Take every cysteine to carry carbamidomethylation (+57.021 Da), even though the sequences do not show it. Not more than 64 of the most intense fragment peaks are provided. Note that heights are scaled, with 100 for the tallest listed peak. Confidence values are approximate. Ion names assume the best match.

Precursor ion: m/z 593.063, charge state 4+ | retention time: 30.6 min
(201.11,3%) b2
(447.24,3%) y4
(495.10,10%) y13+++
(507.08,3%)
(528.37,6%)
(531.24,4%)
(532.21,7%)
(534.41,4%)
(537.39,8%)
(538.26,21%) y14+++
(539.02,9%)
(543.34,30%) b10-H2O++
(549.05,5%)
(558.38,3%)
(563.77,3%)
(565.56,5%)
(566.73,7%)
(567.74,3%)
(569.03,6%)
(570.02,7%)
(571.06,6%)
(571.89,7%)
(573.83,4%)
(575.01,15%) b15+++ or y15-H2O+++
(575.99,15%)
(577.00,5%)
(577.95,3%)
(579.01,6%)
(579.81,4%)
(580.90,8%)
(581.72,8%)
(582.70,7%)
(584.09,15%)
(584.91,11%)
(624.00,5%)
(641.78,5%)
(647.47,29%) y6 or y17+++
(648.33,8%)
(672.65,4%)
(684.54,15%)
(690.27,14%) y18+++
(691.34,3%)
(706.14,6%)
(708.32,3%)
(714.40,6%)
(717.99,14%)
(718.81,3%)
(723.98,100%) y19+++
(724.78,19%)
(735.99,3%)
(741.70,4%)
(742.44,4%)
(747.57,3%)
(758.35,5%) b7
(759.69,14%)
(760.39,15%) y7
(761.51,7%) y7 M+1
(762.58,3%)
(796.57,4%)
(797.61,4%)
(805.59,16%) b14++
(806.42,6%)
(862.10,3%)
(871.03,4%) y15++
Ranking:
1. SLTQAKEESEKQLHLAEAQTK - 0.99
PTMs: none
Calculated monoisotopic mass: 2368.2234 Da
Bond coverage: 7 of 20
Organism: Mus musculus

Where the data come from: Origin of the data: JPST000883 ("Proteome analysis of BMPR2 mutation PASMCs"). The biological source of the sample is Mus musculus. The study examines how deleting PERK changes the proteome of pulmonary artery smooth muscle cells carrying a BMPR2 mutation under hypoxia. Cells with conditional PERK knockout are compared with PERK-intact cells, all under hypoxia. Experimental condition: material: pulmonary artery smooth muscle cells; treatment: hypoxia. For digestion, trypsin was used. The experiment used Orbitrap Fusion ETD as its mass spectrometer. Fragment tolerance: 0.5 m/z.